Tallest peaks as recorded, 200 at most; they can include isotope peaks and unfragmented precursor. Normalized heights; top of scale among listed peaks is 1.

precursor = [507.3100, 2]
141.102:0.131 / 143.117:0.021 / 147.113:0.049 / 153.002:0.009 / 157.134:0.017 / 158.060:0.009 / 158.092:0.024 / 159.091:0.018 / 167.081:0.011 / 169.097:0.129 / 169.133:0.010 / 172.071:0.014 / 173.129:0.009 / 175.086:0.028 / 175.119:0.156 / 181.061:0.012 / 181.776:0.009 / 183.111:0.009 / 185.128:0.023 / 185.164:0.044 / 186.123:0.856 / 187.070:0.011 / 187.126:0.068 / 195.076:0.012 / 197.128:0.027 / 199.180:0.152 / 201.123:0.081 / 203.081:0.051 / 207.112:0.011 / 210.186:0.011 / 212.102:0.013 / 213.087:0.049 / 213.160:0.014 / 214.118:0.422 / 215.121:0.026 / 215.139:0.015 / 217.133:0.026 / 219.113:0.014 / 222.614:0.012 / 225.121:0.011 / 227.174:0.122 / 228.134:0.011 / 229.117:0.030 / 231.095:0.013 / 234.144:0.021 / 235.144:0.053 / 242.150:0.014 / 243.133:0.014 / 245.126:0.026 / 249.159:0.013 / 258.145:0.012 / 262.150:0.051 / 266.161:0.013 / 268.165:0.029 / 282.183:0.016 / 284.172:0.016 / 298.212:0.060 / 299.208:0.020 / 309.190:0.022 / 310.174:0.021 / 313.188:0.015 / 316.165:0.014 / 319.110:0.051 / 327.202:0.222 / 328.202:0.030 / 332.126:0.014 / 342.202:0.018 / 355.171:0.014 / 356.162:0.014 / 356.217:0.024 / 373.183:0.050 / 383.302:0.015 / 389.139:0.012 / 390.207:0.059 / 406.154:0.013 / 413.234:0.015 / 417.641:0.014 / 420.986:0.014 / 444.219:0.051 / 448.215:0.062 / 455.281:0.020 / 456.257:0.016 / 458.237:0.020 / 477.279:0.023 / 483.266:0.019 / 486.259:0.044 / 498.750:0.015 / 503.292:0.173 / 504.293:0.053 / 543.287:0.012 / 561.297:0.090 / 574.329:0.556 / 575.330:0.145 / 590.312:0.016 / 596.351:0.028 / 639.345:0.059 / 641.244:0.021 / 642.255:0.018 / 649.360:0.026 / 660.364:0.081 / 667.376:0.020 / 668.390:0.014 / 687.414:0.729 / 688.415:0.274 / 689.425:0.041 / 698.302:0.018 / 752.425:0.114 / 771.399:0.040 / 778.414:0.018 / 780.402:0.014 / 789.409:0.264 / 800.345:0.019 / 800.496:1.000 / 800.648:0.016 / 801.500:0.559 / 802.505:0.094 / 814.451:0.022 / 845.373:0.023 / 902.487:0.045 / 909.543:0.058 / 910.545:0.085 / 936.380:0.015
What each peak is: 175.119 = y1 +R, 262.150 = y2 +S, 390.207 = y3 +Q, 503.292 = y4 +L, 574.329 = y5 +A, 687.414 = y6 +L, 800.496 = y7 +L, 214.118 = b2 +NV, 327.202 = b3 +L, 158.092 = y1-17, 245.126 = y2-17, 373.183 = y3-17, 309.190 = b3-18, 310.174 = b3-17, 186.123 = a2, 299.208 = a3, 157.134 = LA-28 internal, 185.128 = LA internal, 185.164 = VL-28 internal, 213.160 = VL internal, 242.150 = LQ internal, 298.212 = LLA internal, 313.188 = ALQ internal, 187.126 = a2 M+1, 215.121 = b2 M+1, 328.202 = b3 M+1, 504.293 = y4 M+1, 575.330 = y5 M+1, 688.415 = y6 M+1, 801.500 = y7 M+1, 802.505 = y7 M+2
ID: NVLLALQSR
P(correct): 99%
Molecular formula: C44H80N14O13
Calculated monoisotopic mass: 1012.6029 Da
Mass error: +2.5 ppm
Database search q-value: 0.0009
Precursor neutral mass: 1012.605 Da
Likely also present: LLEVLSGER, charge 2, m/z 508.29; its peaks: 227.174 = b2, 356.217 = b3, 448.215 = y4, 455.281 = b4, 561.297 = y5, 660.364 = y6, 789.409 = y7, 902.487 = y8

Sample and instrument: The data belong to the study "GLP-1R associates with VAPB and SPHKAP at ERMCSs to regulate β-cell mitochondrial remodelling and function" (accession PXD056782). Organism(s): Rattus norvegicus. The digestion used trypsin. Acquired on Q Exactive with HCD.